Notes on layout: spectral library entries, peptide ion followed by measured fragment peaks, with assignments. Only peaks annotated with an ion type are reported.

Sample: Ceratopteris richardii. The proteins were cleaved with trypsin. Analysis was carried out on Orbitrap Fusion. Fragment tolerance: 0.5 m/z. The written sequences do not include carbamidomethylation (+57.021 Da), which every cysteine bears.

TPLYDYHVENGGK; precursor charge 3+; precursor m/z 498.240
```
464.64 ... 100 "y12^3+"
452.27 ... 82 "y8^2+"
647.93 ... 69 "y11^2+"
591.28 ... 49 "y10^2+"
590.28 ... 29 "b5"
696.33 ... 19 "y12^2+"
603.30 ... 12 "y6"
492.21 ... 12 "prec-H2O^3+"
445.93 ... 8 "b7^2+"
510.00 ... 7 "y9^2+"
370.71 ... 6 "y7^2+"
312.26 ... 6 "b3"
572.22 ... 5 "b5-H2O"
199.11 ... 3 "b2"
```
Assignment confidence: 99%

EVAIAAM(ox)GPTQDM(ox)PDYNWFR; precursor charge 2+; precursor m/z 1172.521
```
997.33 ... 100 "y7"
931.33 ... 67 "y15^2+"
1586.52 ... 60 "y12 isotope"
1642.67 ... 55 "y13"
1585.62 ... 52 "y12"
1789.61 ... 46 "y14"
1722.63 ... 43 "b16"
1022.84 ... 40 "y17^2+"
966.39 ... 33 "y16^2+"
1836.76 ... 28 "b17"
```
Assignment confidence: 99%

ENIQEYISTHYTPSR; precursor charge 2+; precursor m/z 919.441
```
861.04 ... 100 "y7"
1479.64 ... 40 "b12"
948.44 ... 37 "y8"
760.17 ... 22 "b6-NH3 or y6"
798.01 ... 14 "y13^2+"
1378.54 ... 14 "b11"
```
Assignment confidence: 98%

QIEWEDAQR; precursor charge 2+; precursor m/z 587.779
```
578.90 ... 100 "prec-H2O^2+"
618.28 ... 14 "y5"
804.43 ... 9 "y6"
489.24 ... 8 "y4"
540.15 ... 7 "b4-NH3"
619.34 ... 6 "y5 isotope"
933.36 ... 5 "y7"
805.31 ... 4 "y6 isotope"
402.65 ... 4 "y6^2+"
303.14 ... 3 "y2"
669.34 ... 3 "b5-NH3"
467.30 ... 3 "y7^2+"
```
Assignment confidence: 99%

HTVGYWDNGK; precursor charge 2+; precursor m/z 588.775
```
579.48 ... 100 "prec-H2O^2+"
938.24 ... 11 "y8"
939.17 ... 6 "y8 isotope"
1039.22 ... 6 "y9"
839.09 ... 6 "y7"
859.27 ... 6 "b7"
1040.38 ... 5 "y9 isotope"
```
Assignment confidence: 99%